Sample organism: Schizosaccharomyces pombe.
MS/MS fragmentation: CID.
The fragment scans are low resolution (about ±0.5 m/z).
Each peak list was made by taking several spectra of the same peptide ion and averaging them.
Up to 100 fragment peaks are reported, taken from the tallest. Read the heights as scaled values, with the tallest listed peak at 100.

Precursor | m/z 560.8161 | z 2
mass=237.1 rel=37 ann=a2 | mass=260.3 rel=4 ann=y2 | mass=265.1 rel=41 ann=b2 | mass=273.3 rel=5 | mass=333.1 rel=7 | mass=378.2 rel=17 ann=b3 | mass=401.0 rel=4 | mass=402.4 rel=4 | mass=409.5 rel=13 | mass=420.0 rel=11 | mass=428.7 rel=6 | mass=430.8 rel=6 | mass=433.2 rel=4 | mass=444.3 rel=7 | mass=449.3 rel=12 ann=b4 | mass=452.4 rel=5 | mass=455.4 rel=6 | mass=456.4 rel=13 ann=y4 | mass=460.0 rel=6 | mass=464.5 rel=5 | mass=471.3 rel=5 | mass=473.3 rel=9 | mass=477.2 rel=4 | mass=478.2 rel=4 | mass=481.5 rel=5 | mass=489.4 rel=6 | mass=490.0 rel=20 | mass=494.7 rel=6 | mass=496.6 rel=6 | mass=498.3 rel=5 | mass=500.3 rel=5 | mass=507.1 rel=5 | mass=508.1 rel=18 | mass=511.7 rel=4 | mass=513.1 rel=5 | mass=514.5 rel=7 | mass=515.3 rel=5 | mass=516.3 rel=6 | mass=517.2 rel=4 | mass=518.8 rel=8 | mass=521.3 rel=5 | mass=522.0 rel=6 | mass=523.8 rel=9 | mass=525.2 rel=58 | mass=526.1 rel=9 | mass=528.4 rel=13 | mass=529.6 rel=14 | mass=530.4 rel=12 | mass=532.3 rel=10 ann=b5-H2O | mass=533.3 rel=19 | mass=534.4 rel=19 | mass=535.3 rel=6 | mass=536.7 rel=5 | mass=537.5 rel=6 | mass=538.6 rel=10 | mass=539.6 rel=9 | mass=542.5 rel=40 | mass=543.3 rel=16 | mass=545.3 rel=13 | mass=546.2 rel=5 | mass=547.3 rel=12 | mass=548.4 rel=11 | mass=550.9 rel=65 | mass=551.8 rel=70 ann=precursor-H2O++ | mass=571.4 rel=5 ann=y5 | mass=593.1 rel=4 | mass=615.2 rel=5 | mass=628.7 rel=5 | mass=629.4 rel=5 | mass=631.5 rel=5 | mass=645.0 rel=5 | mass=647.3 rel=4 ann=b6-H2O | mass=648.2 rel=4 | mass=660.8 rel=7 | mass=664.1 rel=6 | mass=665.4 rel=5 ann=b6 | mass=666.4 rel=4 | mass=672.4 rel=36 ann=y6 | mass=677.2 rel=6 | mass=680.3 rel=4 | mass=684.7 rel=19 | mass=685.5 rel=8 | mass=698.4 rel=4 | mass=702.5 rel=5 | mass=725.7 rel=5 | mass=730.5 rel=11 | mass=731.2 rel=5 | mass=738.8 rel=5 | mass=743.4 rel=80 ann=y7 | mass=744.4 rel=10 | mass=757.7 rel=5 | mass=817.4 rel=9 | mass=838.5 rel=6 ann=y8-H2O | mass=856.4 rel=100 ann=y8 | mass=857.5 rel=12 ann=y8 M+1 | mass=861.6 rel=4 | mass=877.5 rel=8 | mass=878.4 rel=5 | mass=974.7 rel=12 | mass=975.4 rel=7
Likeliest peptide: TYIATDPVIK [99%]
Calculated mass: 1119.6176 Da
Cleavages seen: 6 of 9
Protein's organism: Schizosaccharomyces pombe